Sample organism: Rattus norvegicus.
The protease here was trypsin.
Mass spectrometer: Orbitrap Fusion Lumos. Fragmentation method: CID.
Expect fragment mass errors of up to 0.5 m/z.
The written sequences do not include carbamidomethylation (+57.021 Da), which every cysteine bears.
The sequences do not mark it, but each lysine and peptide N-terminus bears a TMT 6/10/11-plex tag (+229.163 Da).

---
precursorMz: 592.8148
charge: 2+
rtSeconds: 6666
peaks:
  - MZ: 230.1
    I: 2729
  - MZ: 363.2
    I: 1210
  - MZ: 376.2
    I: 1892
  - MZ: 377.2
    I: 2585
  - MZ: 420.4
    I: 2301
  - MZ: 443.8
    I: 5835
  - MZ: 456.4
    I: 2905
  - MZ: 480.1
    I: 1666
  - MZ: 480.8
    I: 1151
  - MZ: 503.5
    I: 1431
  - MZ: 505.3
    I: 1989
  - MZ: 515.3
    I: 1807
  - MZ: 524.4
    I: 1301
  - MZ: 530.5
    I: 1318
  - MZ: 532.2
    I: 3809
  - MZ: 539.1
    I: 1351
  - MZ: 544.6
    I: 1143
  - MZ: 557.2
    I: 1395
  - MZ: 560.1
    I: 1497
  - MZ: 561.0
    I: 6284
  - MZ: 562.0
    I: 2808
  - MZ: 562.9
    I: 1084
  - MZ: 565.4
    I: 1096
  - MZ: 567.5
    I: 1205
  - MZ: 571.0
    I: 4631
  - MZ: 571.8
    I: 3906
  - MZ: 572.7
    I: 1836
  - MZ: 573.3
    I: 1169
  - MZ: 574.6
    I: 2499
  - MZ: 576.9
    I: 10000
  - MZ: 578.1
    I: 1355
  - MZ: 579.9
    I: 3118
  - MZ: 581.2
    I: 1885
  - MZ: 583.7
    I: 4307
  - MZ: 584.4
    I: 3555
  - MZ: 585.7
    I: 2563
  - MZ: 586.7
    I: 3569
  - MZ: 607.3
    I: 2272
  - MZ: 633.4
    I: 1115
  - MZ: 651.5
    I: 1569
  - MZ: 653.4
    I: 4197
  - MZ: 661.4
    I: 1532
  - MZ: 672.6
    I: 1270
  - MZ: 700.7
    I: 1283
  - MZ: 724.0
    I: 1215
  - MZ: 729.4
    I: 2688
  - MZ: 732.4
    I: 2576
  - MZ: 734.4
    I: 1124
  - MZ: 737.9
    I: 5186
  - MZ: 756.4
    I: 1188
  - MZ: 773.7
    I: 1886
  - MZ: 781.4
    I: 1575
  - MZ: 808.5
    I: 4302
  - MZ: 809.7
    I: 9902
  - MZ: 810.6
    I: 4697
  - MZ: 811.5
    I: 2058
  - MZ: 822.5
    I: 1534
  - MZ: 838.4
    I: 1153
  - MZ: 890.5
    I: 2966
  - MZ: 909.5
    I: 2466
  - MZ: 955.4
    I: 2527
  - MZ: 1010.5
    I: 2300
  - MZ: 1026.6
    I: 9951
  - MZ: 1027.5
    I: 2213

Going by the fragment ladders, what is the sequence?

Converting the precursor at m/z 592.8148 (2+) to neutral mass gives 1183.615 Da.

The y ladder begins at 19.018 (water plus a proton) and is read from the C-terminus:
y 532.2: +513.2 = maybe K(+229.16) + R; order not shown
y 661.4: +129.2 = E
y 808.5: +147.1 = F
Final y -> MH+: 376.1 = F with the terminal +229.16

Here is the b series, read from the N-terminus and starting from a proton (1.007):
b1 377.2: +376.2 = F with the terminal +229.16
b2 524.4: +147.2 = F
b3 653.4: +129.0 = E
b4 781.4: +128.0 = Q
b5 838.4: +57.0 = G
b6 909.5: +71.1 = A
b7 1010.5: +101.0 = T
Subtract the last b ion from the whole peptide (MH+, less water): 156.1 = R

Assigned peptide FFEQGATR, theoretical mass 1183.619 Da.

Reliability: very high
Fragment ions: 377.2 b1, 515.3 y5-NH3, 524.4 b2, 532.2 y5, 583.7 precursor-H2O^2, 653.4 b3, 661.4 y6, 781.4 b4, 808.5 y7, 838.4 b5, 909.5 b6, 1010.5 b7